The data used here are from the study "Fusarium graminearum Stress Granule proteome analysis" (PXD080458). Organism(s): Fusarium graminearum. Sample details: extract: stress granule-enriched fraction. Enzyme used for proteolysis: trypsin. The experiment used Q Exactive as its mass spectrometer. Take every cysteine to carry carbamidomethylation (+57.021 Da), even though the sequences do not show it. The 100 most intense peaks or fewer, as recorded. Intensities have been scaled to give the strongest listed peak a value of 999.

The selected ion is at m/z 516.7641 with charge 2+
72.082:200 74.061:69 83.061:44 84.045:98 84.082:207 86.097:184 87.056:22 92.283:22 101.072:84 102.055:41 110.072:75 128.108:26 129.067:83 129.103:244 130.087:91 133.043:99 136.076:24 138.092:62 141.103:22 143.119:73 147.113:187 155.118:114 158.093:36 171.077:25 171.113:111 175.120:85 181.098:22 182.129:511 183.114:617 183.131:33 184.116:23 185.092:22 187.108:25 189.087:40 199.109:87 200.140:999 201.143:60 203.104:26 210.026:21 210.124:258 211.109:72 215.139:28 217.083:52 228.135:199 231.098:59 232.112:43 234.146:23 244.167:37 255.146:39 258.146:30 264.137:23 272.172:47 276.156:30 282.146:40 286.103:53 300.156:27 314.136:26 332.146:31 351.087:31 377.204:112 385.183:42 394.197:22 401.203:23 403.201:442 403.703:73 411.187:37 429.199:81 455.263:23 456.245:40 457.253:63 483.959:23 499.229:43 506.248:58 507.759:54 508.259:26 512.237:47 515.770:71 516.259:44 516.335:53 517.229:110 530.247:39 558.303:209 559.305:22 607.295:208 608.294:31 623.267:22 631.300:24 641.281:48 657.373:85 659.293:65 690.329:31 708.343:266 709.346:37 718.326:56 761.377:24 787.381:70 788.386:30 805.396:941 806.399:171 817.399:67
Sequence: QVPTTETEK
Conf.: 99%
Modified residues: none
Precursor error: +0.1 ppm
Order not shown by the fragments: Q1-V2
Peak labels: Imm-V = 72.082; Imm-T = 74.061; Imm-E-H2O = 84.045; Imm-K-NH3 = 84.082; a1 = 101.072; Imm-E = 102.055; y1-H2O = 129.103; y1-NH3 = 130.087; y1 = 147.113; internal PT-CO = 171.113; internal PT-H2O = 181.098; internal TT-H2O = 185.092; internal PT = 199.109; a2 = 200.140; a2 M+1 = 201.143; internal TT = 203.104; b2-H2O = 210.124; b2-NH3 = 211.109; b2 = 228.135; internal TE = 231.098; y2-H2O = 258.146; y2 = 276.156; internal PTT-H2O = 282.146; internal PTT = 300.156; internal TTE-H2O = 314.136; internal TTE = 332.146; y3 = 377.204; y7-H2O^2 = 394.197; y7^2 = 403.201; y7^2 M+1 = 403.703; internal PTTE = 429.199; y4 = 506.248; precursor-H2O^2 = 507.759; precursor-H2O^2 M+1 = 508.259; internal PTTET = 530.247; y5 = 607.295; y5 M+1 = 608.294; internal PTTETE = 659.293; y6-H2O = 690.329; y6 = 708.343; y6 M+1 = 709.346; y7-H2O = 787.381; y7-H2O M+1 = 788.386; y7 = 805.396; y7 M+1 = 806.399